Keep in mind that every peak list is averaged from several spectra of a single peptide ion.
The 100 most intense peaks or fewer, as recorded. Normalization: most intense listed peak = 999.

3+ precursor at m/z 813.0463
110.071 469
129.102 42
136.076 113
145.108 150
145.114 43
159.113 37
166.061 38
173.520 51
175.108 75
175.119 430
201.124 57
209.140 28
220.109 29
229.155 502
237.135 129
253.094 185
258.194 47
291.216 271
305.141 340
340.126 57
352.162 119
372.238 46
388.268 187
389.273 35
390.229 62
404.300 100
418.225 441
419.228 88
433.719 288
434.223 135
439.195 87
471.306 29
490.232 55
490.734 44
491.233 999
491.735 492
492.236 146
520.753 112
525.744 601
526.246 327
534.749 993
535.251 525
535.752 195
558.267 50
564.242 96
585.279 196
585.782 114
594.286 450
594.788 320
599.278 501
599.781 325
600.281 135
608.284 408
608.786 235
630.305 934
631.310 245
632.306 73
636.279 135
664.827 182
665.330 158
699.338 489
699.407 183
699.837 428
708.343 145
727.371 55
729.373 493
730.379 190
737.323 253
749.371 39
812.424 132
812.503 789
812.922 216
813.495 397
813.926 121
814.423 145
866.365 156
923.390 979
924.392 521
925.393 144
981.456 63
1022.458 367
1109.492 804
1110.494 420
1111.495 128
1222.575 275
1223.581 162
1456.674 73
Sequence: [+144.1021]-C[+57.0215]IPDVHDSFLSVGETSC[+57.0215]VDR (0.99)
PTMs: an iTRAQ 4-plex tag on the N-terminus, carbamidomethylation on C1 and carbamidomethylation on C17
Molecular formula: C99[13C]3H161N28[15N]O36S2
Monoisotopic mass: 2436.1171 Da
Explained intensity: 77%
Residues whose order the peaks leave open: P3-D4, S16-D19
Matched peaks:
110.071  imm. H
145.108  tag ion
175.119  y1
201.124  LS internal
209.140  VH-CO internal
237.135  VH internal
253.094  HD internal
305.141  b1
340.126  HDS internal
352.162  DVH internal
390.229  a2
418.225  b2
419.228  b2 13C
433.719  b6++
434.223  b6++ 13C
439.195  VHDS internal
491.233  b7++
491.735  b7++ 13C
492.236  b7++ 13C2
525.744  b8-H2O++
526.246  b8-H2O++ 13C
534.749  b8++
535.251  b8++ 13C
535.752  b8++ 13C2
564.242  PDVHD internal
599.278  b9-H2O++
599.781  b9-H2O++ 13C
600.281  b9-H2O++ 13C2
608.284  b9++
608.786  b9++ 13C
630.305  b4
631.310  b4 13C
632.306  b4 13C2
636.279  y5
664.827  b10++
665.330  b10++ 13C
699.338  b11-H2O++
699.837  b11-H2O++ 13C
708.343  b11++
729.373  b5
730.379  b5 13C
737.323  y6
866.365  y7
923.390  y8
924.392  y8 13C
925.393  y8 13C2
981.456  b7
1022.458  y9
1109.492  y10
1110.494  y10 13C
1111.495  y10 13C2
1222.575  y11
1223.581  y11 13C
1456.674  y13

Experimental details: The biological source of the sample is Plasmodium falciparum. The fragmentation method was HCD.